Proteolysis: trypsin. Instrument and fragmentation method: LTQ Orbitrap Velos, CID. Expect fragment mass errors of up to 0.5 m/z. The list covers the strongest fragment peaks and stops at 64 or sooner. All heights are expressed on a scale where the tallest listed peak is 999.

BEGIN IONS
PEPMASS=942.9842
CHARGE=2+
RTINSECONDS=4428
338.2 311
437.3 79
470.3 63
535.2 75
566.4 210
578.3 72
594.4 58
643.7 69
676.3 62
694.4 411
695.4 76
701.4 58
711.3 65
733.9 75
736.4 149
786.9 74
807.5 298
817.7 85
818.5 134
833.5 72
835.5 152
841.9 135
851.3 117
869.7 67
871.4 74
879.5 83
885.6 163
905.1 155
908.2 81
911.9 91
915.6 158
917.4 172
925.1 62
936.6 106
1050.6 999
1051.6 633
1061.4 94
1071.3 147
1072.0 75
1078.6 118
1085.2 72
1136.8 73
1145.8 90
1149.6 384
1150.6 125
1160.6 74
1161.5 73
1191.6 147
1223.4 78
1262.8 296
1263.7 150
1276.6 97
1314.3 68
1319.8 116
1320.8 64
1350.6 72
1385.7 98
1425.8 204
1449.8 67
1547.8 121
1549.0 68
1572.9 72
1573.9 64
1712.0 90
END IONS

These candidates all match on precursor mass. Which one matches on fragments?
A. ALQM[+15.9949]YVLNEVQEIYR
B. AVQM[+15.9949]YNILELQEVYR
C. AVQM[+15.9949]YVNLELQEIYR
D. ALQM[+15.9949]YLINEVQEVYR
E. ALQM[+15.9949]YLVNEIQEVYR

ALQM[+15.9949]YLVNEIQEVYR, choice E. Counting the matched b and y ions gives 12 for A, 11 for B, 3 for C, 14 for D and 19 for E.

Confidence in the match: 0.99
Labelled peaks:
| m/z | ion |
|---|---|
| 338.2 | y2+ |
| 437.3 | y3+ |
| 566.4 | y4+ |
| 676.3 | y5-H2O+ |
| 694.4 | y5+ |
| 695.4 | y5+ isotope |
| 736.4 | b6+ |
| 786.9 | y12++ |
| 807.5 | y6+ |
| 818.5 | b7-NH3+ |
| 835.5 | b7+ |
| 851.3 | y13++ |
| 936.6 | y7+ |
| 1050.6 | y8+ |
| 1051.6 | y8+ isotope |
| 1061.4 | b9-NH3+ |
| 1078.6 | b9+ |
| 1149.6 | y9+ |
| 1150.6 | y9+ isotope |
| 1191.6 | b10+ |
| 1262.8 | y10+ |
| 1263.7 | y10+ isotope |
| 1319.8 | b11+ |
| 1320.8 | b11+ isotope |
| 1425.8 | y11+ |
| 1547.8 | b13+ |
| 1572.9 | y12+ |
| 1573.9 | y12+ isotope |